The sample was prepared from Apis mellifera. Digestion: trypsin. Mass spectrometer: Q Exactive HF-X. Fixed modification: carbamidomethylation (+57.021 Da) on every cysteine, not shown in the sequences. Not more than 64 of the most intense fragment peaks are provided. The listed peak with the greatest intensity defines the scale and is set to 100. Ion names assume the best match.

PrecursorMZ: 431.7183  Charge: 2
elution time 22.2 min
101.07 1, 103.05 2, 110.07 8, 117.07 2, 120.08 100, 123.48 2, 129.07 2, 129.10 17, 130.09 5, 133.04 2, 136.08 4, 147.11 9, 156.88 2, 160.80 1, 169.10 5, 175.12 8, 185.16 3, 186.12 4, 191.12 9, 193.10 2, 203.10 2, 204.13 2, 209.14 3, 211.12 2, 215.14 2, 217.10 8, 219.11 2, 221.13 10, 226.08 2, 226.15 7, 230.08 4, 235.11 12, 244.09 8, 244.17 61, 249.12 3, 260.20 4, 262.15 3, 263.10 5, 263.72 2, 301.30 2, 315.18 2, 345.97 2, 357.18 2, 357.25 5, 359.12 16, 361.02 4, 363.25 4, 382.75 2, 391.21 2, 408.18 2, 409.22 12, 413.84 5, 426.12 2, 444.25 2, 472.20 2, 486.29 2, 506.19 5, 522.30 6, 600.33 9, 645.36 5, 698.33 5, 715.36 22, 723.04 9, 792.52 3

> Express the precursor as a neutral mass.
It comes to 861.422 Da, via (m/z − 1.00728) × 2.

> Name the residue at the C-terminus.
Lysine, written K.

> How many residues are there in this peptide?
7 amino acid residues.

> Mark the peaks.
147.11 is y1+ +K, 244.17 is y2+ +P, 357.25 is y3+ +I, 486.29 is y4+ +E, 600.33 is y5+ +N, 715.36 is y6+ +D, 263.10 is b2+ +FD, 506.19 is b4+ +NE, 129.10 is y1-H2O+, 130.09 is y1-NH3+, 226.15 is y2-H2O+, 698.33 is y6-NH3+, 235.11 is a2+, 226.08 is int. NE-H2O, 230.08 is int. DN, 244.09 is int. NE, 357.18 is int. NEI, 359.12 is int. DNE, 472.20 is int. DNEI, 120.08 is imm(F)

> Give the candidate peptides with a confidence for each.
FDNEIPK - confident, 99%

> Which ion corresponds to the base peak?
The peak at m/z 120.08 belongs to imm(F), i.e. the immonium ion of phenylalanine.

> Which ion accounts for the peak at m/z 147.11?
What appears at m/z 147.11 is y1+, namely the last residue (K), charge 1+.

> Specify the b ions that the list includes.
b2 and b4.